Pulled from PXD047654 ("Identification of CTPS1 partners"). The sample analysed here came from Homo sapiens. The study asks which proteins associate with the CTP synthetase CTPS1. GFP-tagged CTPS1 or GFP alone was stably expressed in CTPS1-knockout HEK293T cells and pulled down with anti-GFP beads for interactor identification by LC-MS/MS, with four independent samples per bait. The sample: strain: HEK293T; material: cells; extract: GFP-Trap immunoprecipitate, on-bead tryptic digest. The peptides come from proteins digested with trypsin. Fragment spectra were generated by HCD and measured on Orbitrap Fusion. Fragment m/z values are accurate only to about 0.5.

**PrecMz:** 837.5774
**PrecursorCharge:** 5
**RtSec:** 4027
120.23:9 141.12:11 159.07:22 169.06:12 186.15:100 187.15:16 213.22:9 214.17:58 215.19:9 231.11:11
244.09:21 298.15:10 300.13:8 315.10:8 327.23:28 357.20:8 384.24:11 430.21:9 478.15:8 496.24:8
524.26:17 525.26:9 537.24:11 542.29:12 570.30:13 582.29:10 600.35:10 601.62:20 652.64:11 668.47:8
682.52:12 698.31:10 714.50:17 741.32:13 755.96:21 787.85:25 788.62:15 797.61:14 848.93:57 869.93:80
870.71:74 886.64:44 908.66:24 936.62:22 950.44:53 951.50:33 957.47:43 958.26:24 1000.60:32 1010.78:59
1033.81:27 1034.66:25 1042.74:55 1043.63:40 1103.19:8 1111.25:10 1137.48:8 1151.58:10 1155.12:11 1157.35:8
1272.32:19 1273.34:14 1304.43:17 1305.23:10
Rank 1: NVLGWQDANSTEFDPTTSHPVVVDM(ox)PEHNPGQMGGTM(ox)R, 0.70; else NVLGWQDANSTEFDPTTSHPVVVDM(ox)PEHNPGQM(ox)GGTMR, 0.20
Source protein: CTP synthase 1 (CTPS1, P17812)
Position in protein: 412-449
Observed mass: 4182.851 Da
Peak identities for the first candidate:
mz,ion
537.24,y5
668.47,y6
950.44,y9
601.62,y11++
714.50,y13++
787.85,y14++
1042.74,y19++
1111.25,y20++
741.32,y20+++
1304.43,y24++
869.93,y24+++
957.47,y26+++
1000.60,y27+++
214.17,b2
327.23,b3
384.24,b4
570.30,b5
698.31,b6
186.15,a2
542.29,a5
120.23,Imm-F
159.07,Imm-W
951.50,y9 13C